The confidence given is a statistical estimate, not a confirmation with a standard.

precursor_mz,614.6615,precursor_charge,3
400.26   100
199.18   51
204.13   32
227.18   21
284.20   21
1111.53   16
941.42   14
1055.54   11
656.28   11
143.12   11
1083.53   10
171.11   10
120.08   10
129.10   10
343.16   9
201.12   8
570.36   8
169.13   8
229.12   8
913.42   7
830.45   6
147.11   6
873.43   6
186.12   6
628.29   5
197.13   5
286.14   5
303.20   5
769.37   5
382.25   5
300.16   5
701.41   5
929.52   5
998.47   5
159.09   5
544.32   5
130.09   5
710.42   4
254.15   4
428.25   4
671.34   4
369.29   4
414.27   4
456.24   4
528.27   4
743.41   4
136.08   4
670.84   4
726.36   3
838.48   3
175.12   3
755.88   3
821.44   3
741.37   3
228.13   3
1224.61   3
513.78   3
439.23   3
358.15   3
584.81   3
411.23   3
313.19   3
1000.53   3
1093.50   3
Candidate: [+57.0215]-ILGLGDLGC[+57.0215]QGMGIPVGK
Conf.: 0.15
Competing matches: ILGLGD[+57.0215]LGC[+57.0215]QGMGIPVGK (0.10); none of these (0.75)
Neutral mass: 1840.963 Da
Identified fragments (first sequence):
147.11,y1+
204.13,y2+
303.20,y3+
400.26,y4+
570.36,y6+
701.41,y7+
171.11,b1+
284.20,b2+
129.10,y1-H2O+
130.09,y1-NH3+
186.12,y2-H2O+
382.25,y4-H2O+
143.12,a1+
228.13,int(GLG)
254.15,int(PVG)
286.14,int(LGD)
343.16,int(GLGD)

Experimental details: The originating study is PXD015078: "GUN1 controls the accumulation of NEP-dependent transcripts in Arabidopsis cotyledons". Sample origin: Arabidopsis thaliana. Sample details: strain: Col-0; genotype: wild type; material: seedlings (cotyledons); treatment: none (no lincomycin); time: 6 days after sowing; extract: soluble protein fraction. Enzyme used for proteolysis: trypsin. Measurements were performed with Q Exactive as the instrument.